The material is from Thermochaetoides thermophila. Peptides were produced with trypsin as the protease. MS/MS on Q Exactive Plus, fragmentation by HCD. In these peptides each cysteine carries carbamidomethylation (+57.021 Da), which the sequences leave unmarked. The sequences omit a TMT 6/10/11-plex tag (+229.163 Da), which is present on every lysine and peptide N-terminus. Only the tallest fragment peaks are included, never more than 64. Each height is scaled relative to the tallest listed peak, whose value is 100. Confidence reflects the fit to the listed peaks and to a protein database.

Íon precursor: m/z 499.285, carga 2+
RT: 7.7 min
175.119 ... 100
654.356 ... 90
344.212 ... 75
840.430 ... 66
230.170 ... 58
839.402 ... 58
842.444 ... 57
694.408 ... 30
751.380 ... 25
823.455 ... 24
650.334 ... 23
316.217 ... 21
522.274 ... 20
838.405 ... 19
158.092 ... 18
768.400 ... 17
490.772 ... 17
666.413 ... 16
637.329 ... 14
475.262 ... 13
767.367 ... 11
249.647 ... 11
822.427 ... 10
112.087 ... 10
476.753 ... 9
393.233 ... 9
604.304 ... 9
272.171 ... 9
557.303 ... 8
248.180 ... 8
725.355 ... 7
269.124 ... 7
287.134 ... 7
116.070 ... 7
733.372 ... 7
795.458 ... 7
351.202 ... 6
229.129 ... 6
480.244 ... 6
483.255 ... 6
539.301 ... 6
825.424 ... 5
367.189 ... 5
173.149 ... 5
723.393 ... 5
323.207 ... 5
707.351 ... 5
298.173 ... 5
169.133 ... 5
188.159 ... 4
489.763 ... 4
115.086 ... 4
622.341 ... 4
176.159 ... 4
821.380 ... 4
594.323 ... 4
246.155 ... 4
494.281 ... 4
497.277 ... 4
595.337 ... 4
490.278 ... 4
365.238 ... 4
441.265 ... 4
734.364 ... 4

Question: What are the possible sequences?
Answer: NPGPVER
Estimated confidence: probable

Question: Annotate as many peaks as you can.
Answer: y(1) 175.119; y(6) 654.356; b(1) 344.212; tag ion 230.170; b(5) 694.408; b(6) 823.455; a(1) 316.217; y(1)-NH3 158.092; parent-NH3^2+ 490.772; a(5) 666.413; y(6)-NH3 637.329; R-NH3 immonium 112.087; y(5) 557.303; y(2)-NH3 287.134; a(6) 795.458; internal PGPV 351.202; internal PGPVE 480.244; y(4)-NH3 483.255; b(4) 595.337; parent-H2O^2+ 490.278; b(2) 441.265